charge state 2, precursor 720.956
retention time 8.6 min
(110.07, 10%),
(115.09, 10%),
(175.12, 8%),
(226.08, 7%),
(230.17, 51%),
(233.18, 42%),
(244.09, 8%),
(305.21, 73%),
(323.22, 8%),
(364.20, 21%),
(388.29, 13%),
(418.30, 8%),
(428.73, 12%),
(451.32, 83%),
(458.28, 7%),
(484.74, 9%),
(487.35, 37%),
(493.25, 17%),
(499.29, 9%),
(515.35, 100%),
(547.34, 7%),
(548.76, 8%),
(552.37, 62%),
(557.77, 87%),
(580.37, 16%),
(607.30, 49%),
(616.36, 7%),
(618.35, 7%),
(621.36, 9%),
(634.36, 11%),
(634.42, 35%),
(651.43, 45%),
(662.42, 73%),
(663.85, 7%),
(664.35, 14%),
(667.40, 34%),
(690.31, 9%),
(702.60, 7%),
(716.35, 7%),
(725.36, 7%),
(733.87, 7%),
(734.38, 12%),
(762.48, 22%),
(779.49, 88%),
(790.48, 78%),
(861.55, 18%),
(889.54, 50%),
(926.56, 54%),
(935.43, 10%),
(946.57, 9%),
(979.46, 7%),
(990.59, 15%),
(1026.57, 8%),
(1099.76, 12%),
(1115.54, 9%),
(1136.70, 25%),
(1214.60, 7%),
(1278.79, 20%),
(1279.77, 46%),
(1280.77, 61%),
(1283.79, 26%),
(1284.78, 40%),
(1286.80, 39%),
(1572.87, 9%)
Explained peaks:
- 451.32: y1
- 552.37: y2
- 651.43: y3
- 779.49: y5
- 926.56: y6
- 515.35: b2
- 662.42: b3
- 790.48: b5
- 889.54: b6
- 990.59: b7
- 487.35: a2
- 634.42: a3
- 762.48: a5
- 861.55: a6
- 305.21: cleaved tag
Leading candidate: (+304.21)-PLFGAVTK(+304.21) (highly likely)
Elemental formula: C56[13C]14H115N11[15N]4O16; Share of listed intensity explained: 49%; Source protein: Fibrillin-1 (FBN1, P35555); Residues: 673-680; Protein's organism: Homo sapiens; Measured neutral mass: 1439.897 Da; Order not shown by the fragments: P1-L2, G4-A5

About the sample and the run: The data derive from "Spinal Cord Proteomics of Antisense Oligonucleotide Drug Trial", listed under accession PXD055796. The sample was sourced from Homo sapiens. The sample: run type: fraction series; material: spinal cord tissue; extract: high-pH reversed-phase peptide fraction; fraction: 43. The proteins underwent trypsin digestion. For these measurements the instrument was Orbitrap Astral and fragmentation was done by HCD.